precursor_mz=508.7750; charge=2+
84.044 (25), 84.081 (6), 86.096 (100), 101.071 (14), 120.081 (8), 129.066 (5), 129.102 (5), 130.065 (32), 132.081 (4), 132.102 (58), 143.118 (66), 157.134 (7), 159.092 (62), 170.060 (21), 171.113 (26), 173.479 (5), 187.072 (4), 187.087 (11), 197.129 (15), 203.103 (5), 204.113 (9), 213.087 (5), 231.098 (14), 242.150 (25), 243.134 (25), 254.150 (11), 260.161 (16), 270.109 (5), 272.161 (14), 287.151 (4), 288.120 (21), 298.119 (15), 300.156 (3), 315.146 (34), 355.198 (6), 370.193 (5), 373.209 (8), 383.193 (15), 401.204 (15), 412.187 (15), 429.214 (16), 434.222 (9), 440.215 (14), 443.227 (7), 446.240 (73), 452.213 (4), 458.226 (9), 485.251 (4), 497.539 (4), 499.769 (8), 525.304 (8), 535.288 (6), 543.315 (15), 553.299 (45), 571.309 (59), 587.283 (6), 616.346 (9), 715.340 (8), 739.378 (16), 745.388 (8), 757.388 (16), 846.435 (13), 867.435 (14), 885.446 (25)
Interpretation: GLTEGIWQL
Assignment confidence: 99%
Mass error: +1.6 ppm
Share of listed intensity explained: 81%
Bond coverage: 7 of 8
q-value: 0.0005
Source protein: BRCA1-A complex subunit RAP80 (UIMC1, Q96RL1)
Location: 151-159
Order taken from the database: G1-L2
Peak labels: 84.044 = imm(E-18); 86.096 = imm(L/I); 101.071 = imm(Q); 132.102 = y1; 143.118 = a2; 159.092 = imm(W); 171.113 = b2; 187.072 = internal EG; 203.103 = internal TE-28; 213.087 = internal TE-18; 231.098 = internal TE; 242.150 = y2-18; 243.134 = y2-17; 254.150 = b3-18; 260.161 = y2; 270.109 = internal TEG-18; 272.161 = b3; 287.151 = internal WQ-28; 288.120 = internal TEG; 300.156 = internal EGI; 315.146 = internal WQ; 373.209 = a4; 383.193 = b4-18; 401.204 = b4; 429.214 = y3-17; 440.215 = b5-18; 446.240 = y3; 458.226 = b5; 485.251 = internal GIWQ; 499.769 = precursor-18^2; 543.315 = a6; 553.299 = b6-18; 571.309 = b6; 616.346 = y5; 739.378 = b7-18; 745.388 = y6; 757.388 = b7; 846.435 = y7; 867.435 = b8-18; 885.446 = b8

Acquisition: Sample from Homo sapiens. The study characterises the HLA class I immunopeptidome of an Ewing sarcoma cell line expressing HLA-A*02:01 to find presented epitopes of the tumour-associated antigen LOXHD1. Cells were analysed before and after interferon gamma exposure, and the eluted peptides were fractionated into pools before LC-MS. Data were acquired on peptides that had not been treated with a protease. Which instrument and fragmentation? Orbitrap Fusion and HCD.